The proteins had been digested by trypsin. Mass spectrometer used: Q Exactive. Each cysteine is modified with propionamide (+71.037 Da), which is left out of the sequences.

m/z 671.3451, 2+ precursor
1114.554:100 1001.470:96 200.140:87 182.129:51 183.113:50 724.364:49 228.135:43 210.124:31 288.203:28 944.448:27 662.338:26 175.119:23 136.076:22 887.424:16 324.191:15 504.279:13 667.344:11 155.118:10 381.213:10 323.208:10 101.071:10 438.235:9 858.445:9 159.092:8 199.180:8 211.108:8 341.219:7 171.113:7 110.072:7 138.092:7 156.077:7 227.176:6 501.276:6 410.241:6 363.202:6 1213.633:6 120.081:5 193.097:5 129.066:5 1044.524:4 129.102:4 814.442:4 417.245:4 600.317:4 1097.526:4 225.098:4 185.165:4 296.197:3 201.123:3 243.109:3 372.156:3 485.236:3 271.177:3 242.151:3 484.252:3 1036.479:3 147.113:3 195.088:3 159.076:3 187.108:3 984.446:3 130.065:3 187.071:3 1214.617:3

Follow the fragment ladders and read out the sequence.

Precursor (2+) at m/z 671.3451: neutral mass 1340.676 Da.

y ladder (C-terminus first), start = water + proton (19.018):
y1 175.119: +156.101 = R
y2 288.203: +113.084 = L/I
y3 417.245: +129.042 = E
y4 504.279: +87.034 = S
y5 667.344: +163.065 = Y
y6 724.364: +57.020 = G
y7 887.424: +163.060 = Y
y8 944.448: +57.024 = G
y9 1001.470: +57.022 = G
y10 1114.554: +113.084 = L/I
y11 1213.633: +99.079 = V
The last y ion falls 128.05 short of MH+, which corresponds to Q

b ions: N-terminus first, starting mass one proton (1.007):
b2 228.135: +227.128 = a gap that may be A + R, or L/I + N, or Q + V (this step gives no order)
b3 341.219: +113.084 = L/I

Peptide: QVLGGYGYSEIR | calculated mass: 1340.672 Da. Caveat: nothing in these steps tells L from I.

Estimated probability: 99%
Peak labels: 1114.55 y10, 1001.47 y9, 200.14 a2, 724.36 y6, 228.14 b2, 210.12 b2-H2O, 288.20 y2, 944.45 y8, 662.34 prec-H2O^2, 175.12 y1, 136.08 imm(Y), 887.42 y7, 324.19 b3-NH3, 504.28 y4, 667.34 y5, 381.21 b4-NH3, 323.21 b3-H2O, 101.07 a1, 438.24 b5-NH3, 211.11 b2-NH3, 341.22 b3, 171.11 internal LG, 1213.63 y11, 417.25 y3, 600.32 b6-H2O, 1097.53 y10-NH3, 271.18 y2-NH3, 1036.48 b10-H2O, 984.45 y9-NH3